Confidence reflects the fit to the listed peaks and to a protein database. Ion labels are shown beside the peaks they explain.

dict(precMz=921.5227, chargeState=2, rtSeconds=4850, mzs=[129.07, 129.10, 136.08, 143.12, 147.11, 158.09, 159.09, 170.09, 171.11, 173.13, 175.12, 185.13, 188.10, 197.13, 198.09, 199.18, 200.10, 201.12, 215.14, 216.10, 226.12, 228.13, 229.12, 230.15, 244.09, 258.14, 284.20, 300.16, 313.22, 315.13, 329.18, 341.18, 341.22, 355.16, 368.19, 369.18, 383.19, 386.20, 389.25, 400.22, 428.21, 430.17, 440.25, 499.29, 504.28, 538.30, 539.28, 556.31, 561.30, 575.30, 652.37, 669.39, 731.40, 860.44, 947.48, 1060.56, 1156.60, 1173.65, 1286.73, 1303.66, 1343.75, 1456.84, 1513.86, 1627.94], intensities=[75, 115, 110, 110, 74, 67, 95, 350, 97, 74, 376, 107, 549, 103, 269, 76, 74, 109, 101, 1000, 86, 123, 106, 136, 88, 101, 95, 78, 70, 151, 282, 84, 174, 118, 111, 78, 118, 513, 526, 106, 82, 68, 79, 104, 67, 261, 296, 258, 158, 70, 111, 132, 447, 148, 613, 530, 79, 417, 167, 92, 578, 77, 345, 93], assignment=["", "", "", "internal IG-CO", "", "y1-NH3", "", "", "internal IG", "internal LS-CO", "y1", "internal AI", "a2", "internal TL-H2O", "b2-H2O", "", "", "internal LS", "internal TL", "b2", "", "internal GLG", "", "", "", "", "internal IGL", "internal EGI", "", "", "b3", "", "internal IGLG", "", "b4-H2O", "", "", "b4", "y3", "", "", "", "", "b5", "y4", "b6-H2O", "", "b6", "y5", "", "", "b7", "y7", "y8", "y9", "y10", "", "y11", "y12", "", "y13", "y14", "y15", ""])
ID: (cam)-SAIGLGLLLSEGIGDTLR, uncertain, 55%
Precursor neutral mass: 1841.031 Da

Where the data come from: Organism(s): Escherichia coli. Proteolysis: trypsin. Note that the data were acquired on Q Exactive with HCD fragmentation.